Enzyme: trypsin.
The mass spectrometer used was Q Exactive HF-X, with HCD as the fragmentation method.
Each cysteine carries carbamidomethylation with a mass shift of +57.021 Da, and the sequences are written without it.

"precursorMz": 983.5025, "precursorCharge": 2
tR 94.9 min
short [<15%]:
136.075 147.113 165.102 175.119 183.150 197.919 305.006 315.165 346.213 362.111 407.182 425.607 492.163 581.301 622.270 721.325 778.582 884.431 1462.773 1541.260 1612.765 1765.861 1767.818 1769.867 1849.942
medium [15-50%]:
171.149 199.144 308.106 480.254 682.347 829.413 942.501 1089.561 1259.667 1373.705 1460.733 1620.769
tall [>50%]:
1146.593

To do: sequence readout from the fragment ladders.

In neutral form, the 2+ precursor at m/z 983.5025 has a mass of 1964.990 Da.

y series, C-terminal residue first, counted from water plus a proton (19.018):
y1 175.119: +156.101 = R
y ion 480.254: +305.135 = an unread stretch
y ion 581.301: +101.047 = T
y ion 682.347: +101.046 = T
y ion 829.413: +147.066 = F
y ion 942.501: +113.088 = L/I
y ion 1089.561: +147.060 = F
y ion 1146.593: +57.032 = G
y ion 1259.667: +113.074 = L/I
y ion 1373.705: +114.038 = N
y ion 1460.733: +87.028 = S
y ion 1620.769: +160.036 = C(+57.02)
y ion 1767.818: +147.049 = F
Going from the last y ion to the whole peptide (MH+): 198.18 = an unread stretch

The b-ion series, read from the N-terminus, with a start of 1.007 (one proton):
b2 199.144: +198.137 = possibly V + V
b3 346.213: +147.069 = F

From these steps alone: [198.137 Da]FCSNLGFLFTT[305.135 Da]R. L is written for L/I.

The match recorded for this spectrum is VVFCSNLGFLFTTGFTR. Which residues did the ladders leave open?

198.137 = VV (calculated 198.137)
305.135 = GFT (calculated 305.138)
Its calculated mass is 1964.982 Da, and the precursor gives 1964.990.

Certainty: 99%
Peak assignments:
mz,ion
171.149,a2
175.119,y1
199.144,b2
308.106,int FC
315.165,int SNL
346.213,b3
362.111,int CSN
480.254,y4
581.301,y5
682.347,y6
829.413,y7
884.431,y15++
942.501,y8
1089.561,y9
1146.593,y10
1259.667,y11
1373.705,y12
1460.733,y13
1620.769,y14
1767.818,y15